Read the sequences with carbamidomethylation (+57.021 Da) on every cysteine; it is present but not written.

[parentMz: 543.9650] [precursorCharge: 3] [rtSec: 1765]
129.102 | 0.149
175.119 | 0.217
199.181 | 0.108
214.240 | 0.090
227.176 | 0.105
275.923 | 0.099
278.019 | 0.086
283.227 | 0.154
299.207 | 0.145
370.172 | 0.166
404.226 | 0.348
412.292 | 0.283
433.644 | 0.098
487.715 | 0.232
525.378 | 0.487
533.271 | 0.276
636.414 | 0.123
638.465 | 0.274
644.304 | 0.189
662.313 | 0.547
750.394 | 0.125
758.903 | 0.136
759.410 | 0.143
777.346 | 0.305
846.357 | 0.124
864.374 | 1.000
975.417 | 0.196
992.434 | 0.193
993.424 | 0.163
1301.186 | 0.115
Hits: {"IGKILIQSDEETQR": "99%"}
Modified residues: none
Formula: C69H120N20O25
Share of listed intensity explained: 81%
Cleavages seen: 11 of 13
Protein match: Uracil phosphoribosyltransferase homolog (UPRT, Q96BW1)
Precursor neutral mass: 1628.873 Da
Order taken from the database: G2-K3, T12-Q13
Peaks accounted for: y1+ +R = 175.119, y3+ +TQ = 404.226, y4+ +E = 533.271, y5+ +E = 662.313, y6+ +D = 777.346, y7+ +S = 864.374, y8+ +Q = 992.434, y13++ = 758.903, b3+ +IGK = 299.207, b4+ +I = 412.292, b5+ +L = 525.378, b6+ +I = 638.465, y5-H2O+ = 644.304, y7-H2O+ = 846.357, y8-NH3+ = 975.417, y8-H2O++ = 487.715, y13-NH3++ = 750.394, internal-IL-CO = 199.181, internal-IL = 227.176, y13++ iso1 = 759.410

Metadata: Taxon: Homo sapiens. The sample: strain: HAP1; material: cells; genotype: ADO knockout, transfected with JUNB-FLAG plasmid; health: chronic myelogenous leukemia derived cell line; treatment: non-targeting control siRNA; dose: 25 nM siRNA; medium: IMDM; extract: JUNB-FLAG immunoprecipitation (Flag-Trap), Arg-C digest. Setup: Orbitrap Eclipse, HCD.